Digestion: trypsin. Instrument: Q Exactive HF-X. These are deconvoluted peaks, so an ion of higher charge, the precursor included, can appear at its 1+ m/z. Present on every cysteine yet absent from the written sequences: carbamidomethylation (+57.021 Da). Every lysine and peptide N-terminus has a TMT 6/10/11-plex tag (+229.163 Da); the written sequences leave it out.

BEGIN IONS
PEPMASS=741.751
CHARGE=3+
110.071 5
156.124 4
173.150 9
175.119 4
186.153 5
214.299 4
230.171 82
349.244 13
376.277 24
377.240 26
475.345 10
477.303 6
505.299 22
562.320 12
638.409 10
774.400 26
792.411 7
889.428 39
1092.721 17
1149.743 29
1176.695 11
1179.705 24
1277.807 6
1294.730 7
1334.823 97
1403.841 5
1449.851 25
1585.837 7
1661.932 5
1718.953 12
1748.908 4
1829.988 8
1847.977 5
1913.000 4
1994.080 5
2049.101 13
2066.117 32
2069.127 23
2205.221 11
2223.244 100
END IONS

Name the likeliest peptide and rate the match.
FQGPDN[+0.9840]GQGPKYVK
Conf.: almost certain, 99%
Could also be: n/a

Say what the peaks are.
230.171: intact tag, 349.244: a1, 376.277: y1, 377.240: b1, 475.345: y2, 477.303: a2, 505.299: b2, 562.320: b3, 638.409: y3, 774.400: b5, 889.428: b6, 1092.721: y5, 1149.743: y6, 1277.807: y7, 1334.823: y8, 1449.851: y9, 1585.837: b11, 1661.932: y11, 1718.953: y12, 1748.908: b12, 1847.977: b13, 2223.244: p

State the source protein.
Thioredoxin-like protein 1 (TXNL1, O43396), residues 182 to 195.

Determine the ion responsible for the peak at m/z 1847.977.
The m/z 1847.977 peak is b13, meaning the first 13 residues (FQGPDNGQGPKYV), charge 1+.

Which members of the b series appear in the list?
b1, b2, b3, b5, b6, b11, b12 and b13.